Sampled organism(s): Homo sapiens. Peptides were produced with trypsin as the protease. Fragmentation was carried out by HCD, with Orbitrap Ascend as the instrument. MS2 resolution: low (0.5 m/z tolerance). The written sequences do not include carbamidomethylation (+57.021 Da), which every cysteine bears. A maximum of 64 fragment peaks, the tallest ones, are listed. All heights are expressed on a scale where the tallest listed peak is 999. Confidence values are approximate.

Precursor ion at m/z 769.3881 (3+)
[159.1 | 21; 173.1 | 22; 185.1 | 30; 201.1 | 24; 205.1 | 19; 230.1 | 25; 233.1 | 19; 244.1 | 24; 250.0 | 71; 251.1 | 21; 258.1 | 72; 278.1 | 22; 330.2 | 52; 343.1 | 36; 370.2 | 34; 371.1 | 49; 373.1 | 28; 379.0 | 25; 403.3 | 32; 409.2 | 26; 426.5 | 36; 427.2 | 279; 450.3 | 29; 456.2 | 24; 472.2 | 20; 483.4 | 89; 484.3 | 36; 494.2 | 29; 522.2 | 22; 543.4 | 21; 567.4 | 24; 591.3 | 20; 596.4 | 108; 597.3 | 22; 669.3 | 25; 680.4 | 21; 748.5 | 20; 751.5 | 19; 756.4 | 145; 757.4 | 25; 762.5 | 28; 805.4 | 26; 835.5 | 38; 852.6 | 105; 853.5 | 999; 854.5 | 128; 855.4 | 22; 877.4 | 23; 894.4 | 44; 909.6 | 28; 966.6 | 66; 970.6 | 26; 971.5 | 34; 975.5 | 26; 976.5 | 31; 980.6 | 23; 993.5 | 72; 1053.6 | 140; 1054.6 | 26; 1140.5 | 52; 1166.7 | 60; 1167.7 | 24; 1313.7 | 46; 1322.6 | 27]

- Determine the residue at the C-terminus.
  R (arginine).

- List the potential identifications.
  GMYGIENEVFLSLPCILNAR(+10)
Assignment confidence: 0.99

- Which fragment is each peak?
    853.5 y7+
  427.2 y7++
  756.4 y6+
  1053.6 y9+
  854.5 y7+ isotope
  596.4 y5+
  483.4 y4+
  993.5 b9+
  966.6 y8+
  1166.7 y10+
  1140.5 b10+
  1313.7 y11+
  894.4 b8+
  835.5 y7-H2O+
  484.3 y4+ isotope
  370.2 y3+
  976.5 b9-NH3+
  1322.6 b12-H2O+
  975.5 b9-H2O+
  1054.6 y9+ isotope
  409.2 b4+
  757.4 y6+ isotope
  1167.7 y10+ isotope
  877.4 b8-NH3+
  522.2 b5+
  597.3 y5+ isotope

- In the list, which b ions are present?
  b4, b5, b8, b9 and b10.

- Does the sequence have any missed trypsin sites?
  There are none.

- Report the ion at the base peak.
  m/z 853.5 is y7+: the last 7 residues (PCILNAR), charge 1+.

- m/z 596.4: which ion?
  The identity of the m/z 596.4 peak is y5+: the last 5 residues (ILNAR), charge 1+.